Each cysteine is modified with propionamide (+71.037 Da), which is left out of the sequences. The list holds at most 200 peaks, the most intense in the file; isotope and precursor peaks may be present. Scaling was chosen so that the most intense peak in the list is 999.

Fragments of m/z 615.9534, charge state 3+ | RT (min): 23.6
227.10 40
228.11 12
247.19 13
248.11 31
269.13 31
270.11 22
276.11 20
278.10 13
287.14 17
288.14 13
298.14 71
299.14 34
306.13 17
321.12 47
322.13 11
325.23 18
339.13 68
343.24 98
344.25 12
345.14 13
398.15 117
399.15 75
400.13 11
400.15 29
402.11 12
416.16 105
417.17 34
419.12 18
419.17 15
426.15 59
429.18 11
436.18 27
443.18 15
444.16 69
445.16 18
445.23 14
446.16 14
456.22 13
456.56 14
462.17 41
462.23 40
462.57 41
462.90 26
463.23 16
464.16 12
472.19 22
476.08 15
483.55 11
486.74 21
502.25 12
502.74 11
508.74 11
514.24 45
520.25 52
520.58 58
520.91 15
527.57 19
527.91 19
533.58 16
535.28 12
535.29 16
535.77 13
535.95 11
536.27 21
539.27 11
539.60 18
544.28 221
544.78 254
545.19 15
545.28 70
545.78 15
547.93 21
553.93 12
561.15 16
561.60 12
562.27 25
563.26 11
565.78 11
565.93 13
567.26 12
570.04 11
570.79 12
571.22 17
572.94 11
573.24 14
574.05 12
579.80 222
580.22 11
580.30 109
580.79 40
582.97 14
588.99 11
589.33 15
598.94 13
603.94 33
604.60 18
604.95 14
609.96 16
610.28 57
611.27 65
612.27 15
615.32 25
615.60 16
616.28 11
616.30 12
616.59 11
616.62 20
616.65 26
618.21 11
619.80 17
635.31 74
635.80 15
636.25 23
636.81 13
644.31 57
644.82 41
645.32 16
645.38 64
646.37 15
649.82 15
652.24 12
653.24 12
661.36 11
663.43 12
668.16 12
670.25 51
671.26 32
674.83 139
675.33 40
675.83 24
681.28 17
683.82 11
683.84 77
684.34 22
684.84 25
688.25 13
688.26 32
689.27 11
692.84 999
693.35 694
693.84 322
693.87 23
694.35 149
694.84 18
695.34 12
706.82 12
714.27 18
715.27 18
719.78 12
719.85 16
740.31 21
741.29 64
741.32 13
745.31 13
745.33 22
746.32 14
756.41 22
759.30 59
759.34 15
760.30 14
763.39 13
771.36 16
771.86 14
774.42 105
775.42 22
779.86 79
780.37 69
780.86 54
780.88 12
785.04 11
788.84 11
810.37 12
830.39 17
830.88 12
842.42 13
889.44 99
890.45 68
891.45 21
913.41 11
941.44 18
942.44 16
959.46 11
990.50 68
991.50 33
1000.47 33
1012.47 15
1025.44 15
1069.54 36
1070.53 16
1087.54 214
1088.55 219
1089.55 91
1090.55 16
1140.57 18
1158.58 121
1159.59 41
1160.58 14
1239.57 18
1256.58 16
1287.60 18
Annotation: 227.10: int. PE; 228.11: int. PE iso1; 270.11: b3-H2O; 298.14: int. PEA; 299.14: int. PEA iso1; 343.24: y3; 419.12: int. DEC; 443.18: int. PTDE; 444.16: b4-H2O; 445.16: b4-H2O iso1; 445.23: y7^2; 462.17: b4; 472.19: int. CPEA; 486.74: y8-H2O^2; 520.25: y13^3; 520.58: y13^3 iso1; 520.91: y13^3 iso2; 535.28: y9-H2O^2; 535.77: y9-NH3^2; 544.28: y9^2; 544.78: y9^2 iso1; 545.28: y9^2 iso2; 545.78: y9^2 iso3; 553.93: y14^3; 570.79: y10-H2O^2; 572.94: y15^3; 579.80: y10^2; 580.30: y10^2 iso1; 580.79: y10^2 iso2; 609.96: parent-H2O^3; 610.28: parent-NH3^3; 611.27: int. PEAPTD; 612.27: int. PEAPTD iso1; 635.31: y11-H2O^2; 635.80: y11-NH3^2; 644.31: y11^2; 645.38: y5; 646.37: y5 iso1; 670.25: b6-H2O; 683.84: y12-H2O^2; 684.34: y12-H2O^2 iso1; 684.84: y12-H2O^2 iso2; 688.26: b6; 689.27: b6 iso1; 692.84: y12^2; 693.35: y12^2 iso1; 693.84: y12^2 iso2; 694.35: y12^2 iso3; 741.29: b7-H2O; 756.41: y6-H2O; 759.30: b7; 760.30: b7 iso1; 771.36: y13-NH3^2; 771.86: y13-NH3^2 iso1; 774.42: y6; 775.42: y6 iso1; 779.86: y13^2; 780.37: y13^2 iso1; 780.86: y13^2 iso2; 830.39: y14^2; 889.44: y7; 890.45: y7 iso1; 891.45: y7 iso2; 990.50: y8; 991.50: y8 iso1; 1069.54: y9-H2O; 1070.53: y9-NH3; 1087.54: y9; 1088.55: y9 iso1; 1089.55: y9 iso2; 1090.55: y9 iso3; 1140.57: y10-H2O; 1158.58: y10; 1159.59: y10 iso1; 1287.60: y11
First choice: EGTCPEAPTDECKPVK (prob. 99%)
Calculated monoisotopic mass: 1844.8285 Da
Precursor error: +5.4 ppm
Source protein: Serotransferrin (TF, P02787)
Position in protein: 347-362
Taxon: Homo sapiens
Order not fixed by the main ion series: C12-K13, P14-K16

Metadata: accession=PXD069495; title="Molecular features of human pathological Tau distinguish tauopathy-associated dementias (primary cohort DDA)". This one is from Homo sapiens. Experimental condition: material: cerebral cortex; clinical group: chronic traumatic encephalopathy; extract: sarkosyl-insoluble fraction. Digestion was done with trypsin. Acquired on timsTOF Pro.